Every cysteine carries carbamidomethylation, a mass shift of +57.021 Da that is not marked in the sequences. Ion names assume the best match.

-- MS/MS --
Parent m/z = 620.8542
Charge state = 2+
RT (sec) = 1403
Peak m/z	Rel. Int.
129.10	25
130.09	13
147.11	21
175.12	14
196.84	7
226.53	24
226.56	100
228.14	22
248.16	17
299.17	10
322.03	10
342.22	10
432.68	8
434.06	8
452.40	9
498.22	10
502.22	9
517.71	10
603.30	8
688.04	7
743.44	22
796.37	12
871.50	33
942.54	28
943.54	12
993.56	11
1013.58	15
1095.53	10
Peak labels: {"129.10": "y1-H2O", "130.09": "y1-NH3", "147.11": "y1", "228.14": "b3", "248.16": "y2", "299.17": "b4", "743.44": "y6", "871.50": "y7", "942.54": "y8", "1013.58": "y9"}
Match: GGLAAQLRPETK (99%)
PTMs: none | Molecular formula: C53H93N17O17 | Explained intensity: 43% | Precursor neutral mass: 1239.694 Da | Order not shown by the fragments: G1-L3, L7-E10

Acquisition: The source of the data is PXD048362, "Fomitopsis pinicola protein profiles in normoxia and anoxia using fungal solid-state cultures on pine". Derived from Fomitopsis pinicola. enzyme=trypsin. Acquisition instrument: Orbitrap Exploris 480.